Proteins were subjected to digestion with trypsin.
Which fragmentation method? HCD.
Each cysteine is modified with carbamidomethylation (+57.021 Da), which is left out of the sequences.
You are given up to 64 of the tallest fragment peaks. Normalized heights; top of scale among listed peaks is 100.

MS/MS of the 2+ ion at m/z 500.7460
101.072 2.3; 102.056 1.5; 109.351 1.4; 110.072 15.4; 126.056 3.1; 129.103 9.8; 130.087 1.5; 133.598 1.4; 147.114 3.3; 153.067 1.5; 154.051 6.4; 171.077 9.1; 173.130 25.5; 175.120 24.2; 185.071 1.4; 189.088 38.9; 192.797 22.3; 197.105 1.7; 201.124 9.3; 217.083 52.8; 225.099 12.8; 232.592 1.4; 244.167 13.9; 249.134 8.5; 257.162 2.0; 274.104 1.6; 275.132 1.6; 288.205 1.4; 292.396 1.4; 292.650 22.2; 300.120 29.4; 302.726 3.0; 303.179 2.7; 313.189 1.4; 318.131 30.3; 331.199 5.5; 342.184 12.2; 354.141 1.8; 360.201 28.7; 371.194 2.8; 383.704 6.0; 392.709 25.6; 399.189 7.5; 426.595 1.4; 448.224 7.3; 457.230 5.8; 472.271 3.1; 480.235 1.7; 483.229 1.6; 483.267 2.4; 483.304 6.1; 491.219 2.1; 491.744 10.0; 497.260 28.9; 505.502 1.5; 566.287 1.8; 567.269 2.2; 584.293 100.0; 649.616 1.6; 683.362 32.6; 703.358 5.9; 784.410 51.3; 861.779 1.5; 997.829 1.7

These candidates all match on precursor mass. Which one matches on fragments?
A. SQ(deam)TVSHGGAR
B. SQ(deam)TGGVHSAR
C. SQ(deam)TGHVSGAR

Option A, SQ(deam)TVSHGGAR. The matched b and y ions number 14 for A, 8 for B and 9 for C.

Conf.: 0.99
Fragment ions: H immonium at 110.072 | internal TV-CO at 173.130 | y1 at 175.120 | a2 at 189.088 | internal SH-CO at 197.105 | internal TV at 201.124 | b2 at 217.083 | internal SH at 225.099 | y5 2+ at 249.134 | y6 2+ at 292.650 | b3-H2O at 300.120 | y3 at 303.179 | b3 at 318.131 | y7 2+ at 342.184 | y4 at 360.201 | y8-H2O 2+ at 383.704 | y8 2+ at 392.709 | b4-H2O at 399.189 | y9-H2O 2+ at 448.224 | y9 2+ at 457.230 | y5-NH3 at 480.235 | precursor-H2O 2+ at 491.744 | y5 at 497.260 | y6-H2O at 566.287 | y6-NH3 at 567.269 | y6 at 584.293 | y7 at 683.362 | y8 at 784.410